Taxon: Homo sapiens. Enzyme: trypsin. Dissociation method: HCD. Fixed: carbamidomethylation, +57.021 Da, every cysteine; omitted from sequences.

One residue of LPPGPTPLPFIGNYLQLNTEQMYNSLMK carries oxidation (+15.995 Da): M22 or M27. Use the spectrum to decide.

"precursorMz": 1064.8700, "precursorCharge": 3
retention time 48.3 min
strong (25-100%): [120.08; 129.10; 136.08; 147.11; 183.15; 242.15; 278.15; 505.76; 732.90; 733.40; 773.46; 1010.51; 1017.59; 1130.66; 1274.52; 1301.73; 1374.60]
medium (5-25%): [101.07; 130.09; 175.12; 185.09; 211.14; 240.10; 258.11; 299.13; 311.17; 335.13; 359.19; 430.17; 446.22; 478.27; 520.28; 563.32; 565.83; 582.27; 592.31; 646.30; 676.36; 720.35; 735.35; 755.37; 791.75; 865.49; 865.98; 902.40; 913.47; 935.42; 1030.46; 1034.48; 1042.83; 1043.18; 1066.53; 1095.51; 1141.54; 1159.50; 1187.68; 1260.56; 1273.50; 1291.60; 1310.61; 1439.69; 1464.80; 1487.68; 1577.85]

Looking at y2+ at 278.15, y4+ at 478.27 and y5+ at 592.31, the match is with M22, not with M27. Site: M22. Peptide: LPPGPTPLPFIGNYLQLNTEQM[Oxidation]YNSLMK.

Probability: 0.98
Peak labels:
- Y immonium, 136.08
- b8+, 773.46
- y1+, 147.11
- F immonium, 120.08
- b10+, 1017.59
- b11+, 1130.66
- y2+, 278.15
- y1-H2O+, 129.10
- a2+, 183.15
- b13+, 1301.73
- int. LQ, 242.15
- y11+, 1374.60
- b2+, 211.14
- y1-NH3+, 130.09
- y5+, 592.31
- Q immonium, 101.07
- y4+, 478.27
- y8+, 1030.46
- b14+, 1464.80
- b6+, 563.32
- y6+, 755.37
- y10+, 1260.56
- y9+, 1159.50
- b12+, 1187.68
- int. EQ, 258.11
- y12+, 1487.68
- int. EQ-H2O, 240.10
- b15+, 1577.85
- y12-H2O++, 735.35
- y7+, 902.40
- y9-CH4SO+, 1095.51
- y11-CH4SO+, 1310.61
- int. GNY, 335.13